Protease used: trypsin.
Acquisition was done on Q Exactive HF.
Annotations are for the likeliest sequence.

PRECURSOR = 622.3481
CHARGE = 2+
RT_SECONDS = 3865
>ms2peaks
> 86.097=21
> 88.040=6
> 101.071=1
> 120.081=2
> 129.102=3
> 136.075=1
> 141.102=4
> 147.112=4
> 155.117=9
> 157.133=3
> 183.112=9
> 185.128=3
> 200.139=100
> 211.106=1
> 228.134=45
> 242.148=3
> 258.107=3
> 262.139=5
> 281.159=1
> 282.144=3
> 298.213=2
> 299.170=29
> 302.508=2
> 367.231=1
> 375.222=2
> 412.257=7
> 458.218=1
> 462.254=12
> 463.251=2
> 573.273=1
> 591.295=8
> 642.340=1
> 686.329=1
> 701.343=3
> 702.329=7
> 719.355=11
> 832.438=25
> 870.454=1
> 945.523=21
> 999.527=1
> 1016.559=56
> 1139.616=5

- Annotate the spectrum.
  86.097 (imm(L/I)); 88.040 (imm(D)); 101.071 (imm(Q)); 129.102 (y_1-H2O); 147.112 (y_1); 157.133 (int(IA-CO)); 185.128 (int(IA)); 200.139 (a_2); 211.106 (b_2-NH3); 228.134 (b_2); 242.148 (int(LQ)); 258.107 (int(QE)); 262.139 (y_2); 281.159 (b_3-H2O); 282.144 (b_3-NH3); 298.213 (int(IAL)); 299.170 (b_3); 375.222 (y_3); 412.257 (b_4); 462.254 (y_4); 591.295 (y_5); 701.343 (y_6-H2O); 702.329 (y_6-NH3); 719.355 (y_6); 832.438 (y_7); 945.523 (y_8); 999.527 (y_9-NH3); 1016.559 (y_9)

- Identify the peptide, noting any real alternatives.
  * NIALLQESLDK | 99%

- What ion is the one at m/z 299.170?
  m/z 299.170 is due to b_3, that is, the first 3 residues (NIA), charge 1+.

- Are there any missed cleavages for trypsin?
  Count: 0.